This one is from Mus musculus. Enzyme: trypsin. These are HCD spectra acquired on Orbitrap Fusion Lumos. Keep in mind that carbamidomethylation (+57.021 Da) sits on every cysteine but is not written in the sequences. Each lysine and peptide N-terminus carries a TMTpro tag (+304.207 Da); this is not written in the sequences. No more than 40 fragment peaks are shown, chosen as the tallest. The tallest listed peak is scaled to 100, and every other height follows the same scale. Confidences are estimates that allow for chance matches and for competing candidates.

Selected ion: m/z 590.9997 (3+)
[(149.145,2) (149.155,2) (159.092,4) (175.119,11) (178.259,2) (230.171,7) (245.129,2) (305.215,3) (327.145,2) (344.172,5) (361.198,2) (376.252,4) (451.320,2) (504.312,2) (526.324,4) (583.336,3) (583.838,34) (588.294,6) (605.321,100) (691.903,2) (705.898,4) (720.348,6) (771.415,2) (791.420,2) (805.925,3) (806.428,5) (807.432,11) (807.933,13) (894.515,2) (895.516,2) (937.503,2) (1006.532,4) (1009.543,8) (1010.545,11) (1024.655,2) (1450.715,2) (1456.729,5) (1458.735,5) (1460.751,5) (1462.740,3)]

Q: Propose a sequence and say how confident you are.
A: AQKDDPFWR 99%

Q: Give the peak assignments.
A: y4 (605.32); b5(2+) (583.84); y1 (175.12); y5 (720.35); y4-17 (588.29); y2-17 (344.17); immonium W (159.09); b7(2+) (705.90); b4(2+) (526.32); b1 (376.25); cleaved tag (305.22); int(PF) (245.13); y2 (361.20); b2 (504.31); int(QKDD) (791.42)